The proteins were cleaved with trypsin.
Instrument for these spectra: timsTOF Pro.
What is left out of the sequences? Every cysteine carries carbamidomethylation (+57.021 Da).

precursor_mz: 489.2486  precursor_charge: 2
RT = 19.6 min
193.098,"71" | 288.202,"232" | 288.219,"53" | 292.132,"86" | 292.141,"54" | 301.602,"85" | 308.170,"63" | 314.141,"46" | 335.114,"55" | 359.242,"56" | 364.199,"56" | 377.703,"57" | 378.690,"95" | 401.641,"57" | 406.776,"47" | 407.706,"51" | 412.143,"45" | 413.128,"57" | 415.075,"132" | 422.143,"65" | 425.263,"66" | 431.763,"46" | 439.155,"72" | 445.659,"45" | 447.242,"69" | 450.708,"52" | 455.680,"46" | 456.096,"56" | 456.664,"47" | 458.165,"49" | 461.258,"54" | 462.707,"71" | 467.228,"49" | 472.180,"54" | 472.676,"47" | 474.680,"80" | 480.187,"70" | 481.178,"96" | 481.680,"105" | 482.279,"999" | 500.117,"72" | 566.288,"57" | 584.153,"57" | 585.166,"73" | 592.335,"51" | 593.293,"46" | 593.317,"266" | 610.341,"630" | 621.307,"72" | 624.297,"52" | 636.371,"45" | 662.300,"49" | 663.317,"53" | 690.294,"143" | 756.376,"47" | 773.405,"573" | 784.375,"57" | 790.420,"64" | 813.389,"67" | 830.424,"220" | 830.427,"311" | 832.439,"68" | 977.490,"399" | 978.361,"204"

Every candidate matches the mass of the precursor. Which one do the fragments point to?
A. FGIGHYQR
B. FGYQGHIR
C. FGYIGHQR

Option B. b and y ions that find a matching peak: 2 for A, 7 for B and 3 for C.

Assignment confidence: very strong, 99%
Peak identities:
- y4, 482.28
- y5, 610.34
- y6, 773.41
- precursor, 977.49
- y7, 830.43
- y5-NH3, 593.32
- y2, 288.20
- b6, 690.29
- y6-NH3++, 378.69
- y7-NH3, 813.39
- y3, 425.26
- internal-GHI, 308.17
- a6, 662.30
- y6-NH3, 756.38